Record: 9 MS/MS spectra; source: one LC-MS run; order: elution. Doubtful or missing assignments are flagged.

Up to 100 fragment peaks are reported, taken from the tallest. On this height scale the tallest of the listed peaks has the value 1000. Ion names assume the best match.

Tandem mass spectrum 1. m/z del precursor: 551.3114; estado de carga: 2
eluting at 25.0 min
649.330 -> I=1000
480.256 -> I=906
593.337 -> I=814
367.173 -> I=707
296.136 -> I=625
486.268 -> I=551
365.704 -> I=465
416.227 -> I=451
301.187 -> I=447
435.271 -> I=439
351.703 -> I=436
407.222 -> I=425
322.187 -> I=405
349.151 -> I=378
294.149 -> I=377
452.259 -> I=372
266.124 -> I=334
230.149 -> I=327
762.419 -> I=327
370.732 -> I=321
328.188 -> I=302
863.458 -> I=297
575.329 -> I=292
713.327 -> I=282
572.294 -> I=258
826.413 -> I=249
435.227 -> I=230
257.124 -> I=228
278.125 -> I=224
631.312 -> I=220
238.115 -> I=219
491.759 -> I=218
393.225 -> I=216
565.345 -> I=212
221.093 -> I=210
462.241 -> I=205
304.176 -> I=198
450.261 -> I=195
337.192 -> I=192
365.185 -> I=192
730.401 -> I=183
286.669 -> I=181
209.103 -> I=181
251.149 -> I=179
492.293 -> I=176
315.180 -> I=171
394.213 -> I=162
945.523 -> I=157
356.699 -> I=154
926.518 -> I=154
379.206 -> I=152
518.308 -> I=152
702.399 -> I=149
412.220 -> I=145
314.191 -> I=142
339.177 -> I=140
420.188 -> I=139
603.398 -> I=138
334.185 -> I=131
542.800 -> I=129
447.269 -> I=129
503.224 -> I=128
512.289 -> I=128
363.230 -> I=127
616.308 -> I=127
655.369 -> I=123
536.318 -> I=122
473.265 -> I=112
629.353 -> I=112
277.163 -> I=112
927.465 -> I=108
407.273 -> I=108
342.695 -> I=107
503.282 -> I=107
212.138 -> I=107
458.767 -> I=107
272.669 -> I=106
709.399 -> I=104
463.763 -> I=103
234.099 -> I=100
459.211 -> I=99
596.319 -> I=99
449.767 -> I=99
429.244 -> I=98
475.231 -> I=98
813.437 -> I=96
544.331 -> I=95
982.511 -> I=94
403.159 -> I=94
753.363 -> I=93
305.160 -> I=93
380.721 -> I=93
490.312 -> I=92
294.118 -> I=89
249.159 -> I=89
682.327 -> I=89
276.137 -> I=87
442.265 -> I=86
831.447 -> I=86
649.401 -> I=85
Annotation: none made
Assignment: unknown

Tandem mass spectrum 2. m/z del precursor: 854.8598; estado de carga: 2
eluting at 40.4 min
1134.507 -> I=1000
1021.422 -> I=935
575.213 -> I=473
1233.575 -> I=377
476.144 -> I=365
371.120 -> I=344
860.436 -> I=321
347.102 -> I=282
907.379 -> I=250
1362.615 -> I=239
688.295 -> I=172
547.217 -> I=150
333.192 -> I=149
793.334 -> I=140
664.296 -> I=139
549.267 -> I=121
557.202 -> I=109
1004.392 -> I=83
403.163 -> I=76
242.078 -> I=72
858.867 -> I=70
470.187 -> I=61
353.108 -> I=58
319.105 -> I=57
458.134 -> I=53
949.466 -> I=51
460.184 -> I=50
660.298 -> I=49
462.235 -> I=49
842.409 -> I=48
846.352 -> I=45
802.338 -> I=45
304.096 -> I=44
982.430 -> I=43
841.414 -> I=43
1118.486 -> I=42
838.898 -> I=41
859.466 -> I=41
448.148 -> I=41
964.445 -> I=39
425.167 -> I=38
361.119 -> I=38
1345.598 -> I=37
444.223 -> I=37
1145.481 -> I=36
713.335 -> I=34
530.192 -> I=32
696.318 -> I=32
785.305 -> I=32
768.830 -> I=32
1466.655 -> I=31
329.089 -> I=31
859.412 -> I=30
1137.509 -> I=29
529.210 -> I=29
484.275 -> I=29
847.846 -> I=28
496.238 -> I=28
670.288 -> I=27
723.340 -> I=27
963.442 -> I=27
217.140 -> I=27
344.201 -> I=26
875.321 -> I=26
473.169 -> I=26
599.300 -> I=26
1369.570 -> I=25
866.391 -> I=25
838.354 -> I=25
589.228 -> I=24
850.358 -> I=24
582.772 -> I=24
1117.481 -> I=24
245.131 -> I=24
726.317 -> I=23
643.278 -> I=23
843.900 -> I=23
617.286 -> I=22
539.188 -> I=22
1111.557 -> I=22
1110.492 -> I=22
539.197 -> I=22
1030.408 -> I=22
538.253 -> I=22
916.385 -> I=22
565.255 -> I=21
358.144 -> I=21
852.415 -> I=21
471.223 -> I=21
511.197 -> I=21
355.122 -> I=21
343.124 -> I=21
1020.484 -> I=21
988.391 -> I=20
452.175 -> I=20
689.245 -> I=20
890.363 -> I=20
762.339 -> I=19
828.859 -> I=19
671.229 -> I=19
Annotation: none made
Assignment: no peptide assigned

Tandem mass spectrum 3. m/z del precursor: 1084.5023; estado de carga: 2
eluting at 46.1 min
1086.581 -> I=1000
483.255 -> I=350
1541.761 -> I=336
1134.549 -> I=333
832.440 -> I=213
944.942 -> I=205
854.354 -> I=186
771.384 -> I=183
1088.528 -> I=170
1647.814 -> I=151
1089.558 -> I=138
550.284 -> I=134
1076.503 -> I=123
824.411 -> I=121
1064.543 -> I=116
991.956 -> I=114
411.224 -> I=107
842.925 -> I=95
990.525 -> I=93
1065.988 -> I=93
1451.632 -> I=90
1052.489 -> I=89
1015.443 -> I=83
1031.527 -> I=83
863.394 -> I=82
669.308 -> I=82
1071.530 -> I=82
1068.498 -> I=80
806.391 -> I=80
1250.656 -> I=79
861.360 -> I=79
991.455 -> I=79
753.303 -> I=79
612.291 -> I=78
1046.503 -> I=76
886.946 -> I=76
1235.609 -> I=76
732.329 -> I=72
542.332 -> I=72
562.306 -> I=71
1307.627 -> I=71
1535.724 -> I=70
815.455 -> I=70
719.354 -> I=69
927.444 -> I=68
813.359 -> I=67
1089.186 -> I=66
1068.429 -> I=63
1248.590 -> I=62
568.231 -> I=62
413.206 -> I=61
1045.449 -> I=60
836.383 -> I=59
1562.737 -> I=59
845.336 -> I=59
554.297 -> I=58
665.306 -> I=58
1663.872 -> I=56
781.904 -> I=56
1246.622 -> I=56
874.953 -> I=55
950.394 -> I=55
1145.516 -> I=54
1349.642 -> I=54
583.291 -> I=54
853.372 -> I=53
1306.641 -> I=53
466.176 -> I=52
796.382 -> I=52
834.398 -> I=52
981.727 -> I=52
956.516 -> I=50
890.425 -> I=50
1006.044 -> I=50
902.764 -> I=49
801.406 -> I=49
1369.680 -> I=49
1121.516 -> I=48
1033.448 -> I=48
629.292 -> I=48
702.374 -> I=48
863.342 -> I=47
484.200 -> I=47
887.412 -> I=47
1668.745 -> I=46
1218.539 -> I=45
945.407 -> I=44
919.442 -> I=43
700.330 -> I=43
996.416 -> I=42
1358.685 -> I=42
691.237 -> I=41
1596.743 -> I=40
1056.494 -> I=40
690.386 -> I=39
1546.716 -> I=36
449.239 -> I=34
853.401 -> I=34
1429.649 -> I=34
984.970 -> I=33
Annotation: 853.372 y7, 1134.549 y10, 1306.641 y12, 834.398 y15^2, 732.329 b7, 861.360 b8, 1033.448 b10, 1546.716 b15, 1015.443 b10-H2O
Assignment: VSPSEMTETAPAIMTTESER isolated at M+1
Posterior probability: 0.45

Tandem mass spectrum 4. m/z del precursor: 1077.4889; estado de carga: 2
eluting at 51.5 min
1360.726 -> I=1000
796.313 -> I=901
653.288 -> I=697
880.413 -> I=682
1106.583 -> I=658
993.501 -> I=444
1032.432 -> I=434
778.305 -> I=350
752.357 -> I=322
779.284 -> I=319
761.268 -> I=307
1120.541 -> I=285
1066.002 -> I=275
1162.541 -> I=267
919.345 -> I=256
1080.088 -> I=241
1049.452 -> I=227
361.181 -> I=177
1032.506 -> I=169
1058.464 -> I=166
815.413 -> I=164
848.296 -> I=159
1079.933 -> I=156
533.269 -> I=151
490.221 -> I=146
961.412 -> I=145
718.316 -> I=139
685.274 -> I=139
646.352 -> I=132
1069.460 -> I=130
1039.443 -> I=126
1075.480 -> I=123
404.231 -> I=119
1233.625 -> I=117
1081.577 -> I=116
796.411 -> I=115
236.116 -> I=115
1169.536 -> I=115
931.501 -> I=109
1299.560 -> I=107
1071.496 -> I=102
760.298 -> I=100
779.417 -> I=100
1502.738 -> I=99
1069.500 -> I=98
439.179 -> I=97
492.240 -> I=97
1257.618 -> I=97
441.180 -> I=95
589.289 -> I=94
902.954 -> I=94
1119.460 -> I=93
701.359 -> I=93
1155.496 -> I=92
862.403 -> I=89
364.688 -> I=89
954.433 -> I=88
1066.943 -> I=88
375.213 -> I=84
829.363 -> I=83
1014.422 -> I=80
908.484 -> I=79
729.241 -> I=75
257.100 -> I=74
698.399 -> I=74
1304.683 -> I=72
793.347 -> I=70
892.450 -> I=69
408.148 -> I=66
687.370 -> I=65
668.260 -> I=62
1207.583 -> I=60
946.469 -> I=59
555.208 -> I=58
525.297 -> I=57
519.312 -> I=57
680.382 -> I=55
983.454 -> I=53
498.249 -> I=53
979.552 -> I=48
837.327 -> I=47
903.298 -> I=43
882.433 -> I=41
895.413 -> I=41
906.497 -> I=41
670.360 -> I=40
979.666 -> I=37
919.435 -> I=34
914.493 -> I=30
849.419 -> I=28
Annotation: 404.231 y4, 533.269 y5, 646.352 y6, 1120.541 y10, 1233.625 y11, 1304.683 y12, 848.296 b7, 919.345 b8, 1032.432 b9, 1119.460 b10, 1014.422 b9-H2O
Assignment: C[Carbamidomethyl]DC[Carbamidomethyl]GNQLALSMQQIEATGR isolated at M+2
Posterior probability: 0.65

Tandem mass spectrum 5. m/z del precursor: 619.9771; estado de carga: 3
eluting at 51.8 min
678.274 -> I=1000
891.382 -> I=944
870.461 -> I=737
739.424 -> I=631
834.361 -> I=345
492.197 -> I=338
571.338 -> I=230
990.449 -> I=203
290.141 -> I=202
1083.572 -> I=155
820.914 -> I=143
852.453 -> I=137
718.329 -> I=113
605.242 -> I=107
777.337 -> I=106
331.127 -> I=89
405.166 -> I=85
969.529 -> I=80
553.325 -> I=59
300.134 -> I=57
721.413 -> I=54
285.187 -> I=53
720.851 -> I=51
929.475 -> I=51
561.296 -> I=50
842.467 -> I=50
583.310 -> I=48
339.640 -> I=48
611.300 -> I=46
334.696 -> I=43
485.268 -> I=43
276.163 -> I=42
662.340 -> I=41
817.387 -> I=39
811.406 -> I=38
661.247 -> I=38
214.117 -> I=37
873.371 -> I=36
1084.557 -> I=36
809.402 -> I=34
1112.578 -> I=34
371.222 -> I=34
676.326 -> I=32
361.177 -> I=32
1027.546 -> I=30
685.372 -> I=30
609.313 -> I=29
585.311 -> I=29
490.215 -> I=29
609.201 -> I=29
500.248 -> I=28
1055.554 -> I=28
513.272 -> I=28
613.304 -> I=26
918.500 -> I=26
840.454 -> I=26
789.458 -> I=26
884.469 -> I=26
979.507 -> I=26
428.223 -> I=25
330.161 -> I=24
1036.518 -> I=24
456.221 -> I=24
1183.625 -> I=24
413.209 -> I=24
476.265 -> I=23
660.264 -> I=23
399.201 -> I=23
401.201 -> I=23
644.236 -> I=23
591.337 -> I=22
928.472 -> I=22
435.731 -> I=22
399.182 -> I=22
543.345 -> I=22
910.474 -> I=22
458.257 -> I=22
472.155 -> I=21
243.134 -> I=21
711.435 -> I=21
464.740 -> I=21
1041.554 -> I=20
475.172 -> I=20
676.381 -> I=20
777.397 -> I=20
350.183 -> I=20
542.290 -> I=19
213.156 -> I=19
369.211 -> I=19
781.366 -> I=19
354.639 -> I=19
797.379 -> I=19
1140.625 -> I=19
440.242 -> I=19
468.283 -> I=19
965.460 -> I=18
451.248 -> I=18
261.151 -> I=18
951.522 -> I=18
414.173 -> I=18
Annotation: none made
Assignment: no peptide assigned

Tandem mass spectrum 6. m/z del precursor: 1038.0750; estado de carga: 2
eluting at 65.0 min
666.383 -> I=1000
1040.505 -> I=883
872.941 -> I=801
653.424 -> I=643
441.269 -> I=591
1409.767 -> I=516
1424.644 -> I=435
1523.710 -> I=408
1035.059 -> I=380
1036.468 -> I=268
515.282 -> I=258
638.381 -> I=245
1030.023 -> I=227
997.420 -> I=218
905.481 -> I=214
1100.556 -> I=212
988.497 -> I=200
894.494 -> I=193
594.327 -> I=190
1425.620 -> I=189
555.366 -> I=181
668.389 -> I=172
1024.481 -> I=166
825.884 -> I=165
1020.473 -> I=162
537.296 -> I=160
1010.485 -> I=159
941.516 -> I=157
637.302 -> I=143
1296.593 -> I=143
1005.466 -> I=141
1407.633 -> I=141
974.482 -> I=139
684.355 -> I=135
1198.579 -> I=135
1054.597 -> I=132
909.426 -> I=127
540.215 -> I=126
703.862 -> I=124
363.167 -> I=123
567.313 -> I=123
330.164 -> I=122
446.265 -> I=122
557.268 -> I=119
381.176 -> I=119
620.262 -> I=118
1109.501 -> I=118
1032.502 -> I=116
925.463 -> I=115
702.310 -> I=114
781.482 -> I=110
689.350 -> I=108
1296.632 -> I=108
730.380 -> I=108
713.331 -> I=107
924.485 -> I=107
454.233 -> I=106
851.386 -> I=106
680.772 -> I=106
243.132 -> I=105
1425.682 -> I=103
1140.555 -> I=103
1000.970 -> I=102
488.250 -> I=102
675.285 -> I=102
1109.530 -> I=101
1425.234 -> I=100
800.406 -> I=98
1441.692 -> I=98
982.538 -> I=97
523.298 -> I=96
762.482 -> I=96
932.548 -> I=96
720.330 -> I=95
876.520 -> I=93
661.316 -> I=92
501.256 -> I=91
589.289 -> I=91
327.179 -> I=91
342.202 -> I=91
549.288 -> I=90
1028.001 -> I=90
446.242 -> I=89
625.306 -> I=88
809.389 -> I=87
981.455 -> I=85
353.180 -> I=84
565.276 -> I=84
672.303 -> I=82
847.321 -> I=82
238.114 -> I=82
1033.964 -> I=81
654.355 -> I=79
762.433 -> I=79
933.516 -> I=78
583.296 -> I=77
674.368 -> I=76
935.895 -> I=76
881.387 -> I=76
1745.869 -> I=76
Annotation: 537.296 y4, 594.327 y5, 1100.556 y9, 1409.767 y12, 567.313 b5, 666.383 b6, 876.520 b8
Assignment: [Acetyl]-LPGEKVPLVTELYGYNLK
Posterior probability: 0.30

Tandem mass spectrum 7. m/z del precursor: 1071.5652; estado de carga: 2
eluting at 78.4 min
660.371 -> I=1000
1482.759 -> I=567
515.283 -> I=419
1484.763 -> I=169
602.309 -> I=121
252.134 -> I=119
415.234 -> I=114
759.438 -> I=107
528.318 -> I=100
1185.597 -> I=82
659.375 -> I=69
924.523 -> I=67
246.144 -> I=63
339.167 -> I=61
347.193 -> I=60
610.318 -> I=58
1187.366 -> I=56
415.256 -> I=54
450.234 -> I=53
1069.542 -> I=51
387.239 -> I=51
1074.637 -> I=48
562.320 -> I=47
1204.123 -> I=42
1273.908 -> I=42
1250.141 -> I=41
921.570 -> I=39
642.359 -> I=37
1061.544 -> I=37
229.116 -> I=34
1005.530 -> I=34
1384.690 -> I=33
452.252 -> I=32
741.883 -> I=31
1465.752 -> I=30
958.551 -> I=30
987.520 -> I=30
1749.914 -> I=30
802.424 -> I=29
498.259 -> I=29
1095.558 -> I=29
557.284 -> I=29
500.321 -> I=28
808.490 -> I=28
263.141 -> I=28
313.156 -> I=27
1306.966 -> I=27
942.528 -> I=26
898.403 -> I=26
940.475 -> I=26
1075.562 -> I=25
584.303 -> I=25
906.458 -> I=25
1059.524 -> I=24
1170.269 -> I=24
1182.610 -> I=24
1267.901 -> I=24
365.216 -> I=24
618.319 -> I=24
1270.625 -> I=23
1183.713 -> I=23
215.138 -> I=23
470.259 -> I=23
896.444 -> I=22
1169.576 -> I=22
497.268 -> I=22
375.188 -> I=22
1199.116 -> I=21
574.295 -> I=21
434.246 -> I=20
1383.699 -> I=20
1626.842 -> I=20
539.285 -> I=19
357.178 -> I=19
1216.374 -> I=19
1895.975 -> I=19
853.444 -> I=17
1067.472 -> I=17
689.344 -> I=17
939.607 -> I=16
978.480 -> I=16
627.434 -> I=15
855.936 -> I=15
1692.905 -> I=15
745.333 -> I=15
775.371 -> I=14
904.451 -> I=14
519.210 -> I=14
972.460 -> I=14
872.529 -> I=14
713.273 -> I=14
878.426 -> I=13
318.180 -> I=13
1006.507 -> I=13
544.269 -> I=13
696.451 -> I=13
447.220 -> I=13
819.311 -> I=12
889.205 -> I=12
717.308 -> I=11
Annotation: 246.144 y2, 450.234 y4, 660.371 y6, 759.438 y7, 872.529 y8, 610.318 b6, 1383.699 b13, 1482.759 b14, 1692.905 b16, 1749.914 b17, 229.116 y2-NH3, 942.528 y9-NH3, 318.180 internal LGF, 415.234 internal PLGF, 528.318 internal PLGFL, 1384.690 b13 M+1
Assignment: SPIPNTPSFNQSLVPLGFLN
Posterior probability: 0.90
Theoretical neutral mass: 2141.1157 Da | Explained intensity: 42% | Bonds covered: 7 of 19 | Order taken from the database: S1-T6, P7-S12, P15-L16, L19-N20

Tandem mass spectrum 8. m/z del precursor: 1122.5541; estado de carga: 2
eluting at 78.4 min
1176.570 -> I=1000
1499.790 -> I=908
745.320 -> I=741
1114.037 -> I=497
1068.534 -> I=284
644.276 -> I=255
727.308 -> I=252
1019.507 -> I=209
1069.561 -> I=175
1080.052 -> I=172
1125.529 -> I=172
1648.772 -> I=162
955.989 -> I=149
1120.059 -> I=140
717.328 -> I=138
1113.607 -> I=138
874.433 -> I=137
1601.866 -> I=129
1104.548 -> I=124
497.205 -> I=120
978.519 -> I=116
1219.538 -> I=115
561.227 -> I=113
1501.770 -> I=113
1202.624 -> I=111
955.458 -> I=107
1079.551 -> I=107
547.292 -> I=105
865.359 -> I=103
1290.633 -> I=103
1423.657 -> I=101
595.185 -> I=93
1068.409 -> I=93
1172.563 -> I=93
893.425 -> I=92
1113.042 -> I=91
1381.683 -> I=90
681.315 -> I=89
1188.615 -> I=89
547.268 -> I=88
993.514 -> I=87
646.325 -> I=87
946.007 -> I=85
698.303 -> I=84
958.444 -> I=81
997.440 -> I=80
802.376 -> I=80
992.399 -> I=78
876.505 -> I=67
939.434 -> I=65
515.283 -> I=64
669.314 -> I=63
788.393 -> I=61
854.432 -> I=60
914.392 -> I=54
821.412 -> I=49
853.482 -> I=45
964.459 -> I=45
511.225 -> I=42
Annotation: 893.425 y8, 1176.570 y11, 1499.790 y14, 497.205 b4, 644.276 b5, 745.320 b6, 955.458 b8, 1068.534 b9, 727.308 b6-H2O, 717.328 a6, 1114.037 precursor-NH3^2
Assignment: N[Deamidated]YFAFTPLLPSVTC[Carbamidomethyl]GTVEAR
Posterior probability: 0.85
Theoretical neutral mass: 2243.0933 Da | Explained intensity: 48% | Bonds covered: 6 of 19 | Order taken from the database: N1-A4, P7-L8, P10-V12, T13-R20

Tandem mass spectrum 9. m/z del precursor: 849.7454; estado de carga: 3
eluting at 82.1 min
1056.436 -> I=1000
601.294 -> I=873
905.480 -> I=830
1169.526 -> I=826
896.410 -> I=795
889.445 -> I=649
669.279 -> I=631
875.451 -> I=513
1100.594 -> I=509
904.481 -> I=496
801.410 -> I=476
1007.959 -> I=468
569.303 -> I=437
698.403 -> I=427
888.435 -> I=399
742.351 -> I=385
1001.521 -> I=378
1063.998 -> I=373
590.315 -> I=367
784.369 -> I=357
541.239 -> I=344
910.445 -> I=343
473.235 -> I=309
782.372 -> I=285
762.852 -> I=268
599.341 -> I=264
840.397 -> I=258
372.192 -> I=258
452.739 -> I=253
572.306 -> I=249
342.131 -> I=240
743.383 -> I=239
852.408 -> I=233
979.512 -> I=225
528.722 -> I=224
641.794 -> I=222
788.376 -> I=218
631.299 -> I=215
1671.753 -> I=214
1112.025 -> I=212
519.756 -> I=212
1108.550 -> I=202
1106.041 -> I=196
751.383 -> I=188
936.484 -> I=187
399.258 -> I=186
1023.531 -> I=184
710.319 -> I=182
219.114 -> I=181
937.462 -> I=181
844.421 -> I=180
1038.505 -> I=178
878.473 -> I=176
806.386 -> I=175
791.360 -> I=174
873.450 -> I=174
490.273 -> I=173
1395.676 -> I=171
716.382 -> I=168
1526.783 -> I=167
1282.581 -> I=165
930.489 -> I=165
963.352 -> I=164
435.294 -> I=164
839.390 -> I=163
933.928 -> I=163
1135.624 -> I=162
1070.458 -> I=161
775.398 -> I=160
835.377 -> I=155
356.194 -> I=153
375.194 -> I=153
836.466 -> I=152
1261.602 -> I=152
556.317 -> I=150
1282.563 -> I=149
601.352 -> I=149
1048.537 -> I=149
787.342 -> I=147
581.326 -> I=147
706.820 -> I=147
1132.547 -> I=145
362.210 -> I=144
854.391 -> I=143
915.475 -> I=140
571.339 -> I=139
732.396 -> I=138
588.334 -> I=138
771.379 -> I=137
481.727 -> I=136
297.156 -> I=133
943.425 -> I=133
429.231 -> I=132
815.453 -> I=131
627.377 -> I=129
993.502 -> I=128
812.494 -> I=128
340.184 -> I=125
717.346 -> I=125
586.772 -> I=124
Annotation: 1023.531 y9, 742.351 b7, 839.390 b8, 910.445 b9, 1038.505 b10, 519.756 b10^2, 1282.563 b12, 641.794 b12^2, 762.852 b14^2, 1671.753 b15, 1063.998 b19^2, 1112.025 b20-NH3^2
Assignment: AHTFLGDPAQEDEIFPNMLLFAA
Posterior probability: 0.85
Theoretical neutral mass: 2546.2152 Da | Explained intensity: 11% | Bonds covered: 8 of 22 | Order taken from the database: A1-D7, E11-D12, E13-I14, P16-L19, L20-A23

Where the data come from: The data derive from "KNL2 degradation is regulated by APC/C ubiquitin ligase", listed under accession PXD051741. The analysed material came from Arabidopsis thaliana. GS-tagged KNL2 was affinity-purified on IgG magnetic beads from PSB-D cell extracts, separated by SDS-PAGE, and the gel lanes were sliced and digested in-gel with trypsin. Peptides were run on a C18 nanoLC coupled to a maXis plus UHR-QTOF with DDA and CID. Sample details: extract: IgG bead affinity purification, in-gel tryptic digest. Digestion protease: trypsin. The mass spectrometer used for acquisition was maXis.